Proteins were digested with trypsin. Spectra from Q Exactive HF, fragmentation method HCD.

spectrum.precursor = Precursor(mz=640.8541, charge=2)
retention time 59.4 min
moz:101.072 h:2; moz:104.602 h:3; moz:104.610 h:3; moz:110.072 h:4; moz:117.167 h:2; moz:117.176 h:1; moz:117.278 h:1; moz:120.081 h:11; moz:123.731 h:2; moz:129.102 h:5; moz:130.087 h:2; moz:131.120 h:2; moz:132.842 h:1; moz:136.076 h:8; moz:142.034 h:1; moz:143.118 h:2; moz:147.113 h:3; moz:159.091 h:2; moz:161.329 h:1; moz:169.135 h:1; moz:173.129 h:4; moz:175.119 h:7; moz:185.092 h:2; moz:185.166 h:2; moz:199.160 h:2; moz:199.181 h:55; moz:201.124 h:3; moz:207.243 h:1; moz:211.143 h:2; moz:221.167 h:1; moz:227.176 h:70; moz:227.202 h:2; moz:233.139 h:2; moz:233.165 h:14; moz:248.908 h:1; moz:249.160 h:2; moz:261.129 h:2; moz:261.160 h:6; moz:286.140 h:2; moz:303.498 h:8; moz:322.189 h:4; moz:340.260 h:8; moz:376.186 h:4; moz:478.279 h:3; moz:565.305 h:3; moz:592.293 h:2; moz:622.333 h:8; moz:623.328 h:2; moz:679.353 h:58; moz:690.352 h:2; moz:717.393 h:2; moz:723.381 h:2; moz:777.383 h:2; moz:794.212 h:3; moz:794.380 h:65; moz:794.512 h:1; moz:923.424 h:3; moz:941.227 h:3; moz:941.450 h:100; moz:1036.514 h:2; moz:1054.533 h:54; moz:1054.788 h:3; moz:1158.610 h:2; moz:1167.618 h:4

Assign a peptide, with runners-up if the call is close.
LLIFDGGSGVFR
Conf.: very high
Competing matches: none in contention

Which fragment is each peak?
{"imm(F)": 120.08, "y1+": 175.12, "a2+": 199.18, "b2+": 227.18, "internal IF-CO": 233.17, "internal IF": 261.16, "y2+": 322.19, "b3+": 340.26, "internal IFD": 376.19, "y4+": 478.28, "y5+": 565.31, "y6+": 622.33, "y7+": 679.35, "y8+": 794.38, "y9+": 941.45, "y10-H2O+": 1036.51, "y10+": 1054.53, "y11+": 1167.62}

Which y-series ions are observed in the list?
y1, y2, y4, y5, y6, y7, y8, y9, y10 and y11.

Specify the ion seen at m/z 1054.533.
What appears at m/z 1054.533 is y10+, namely the last 10 residues (IFDGGSGVFR), charge 1+.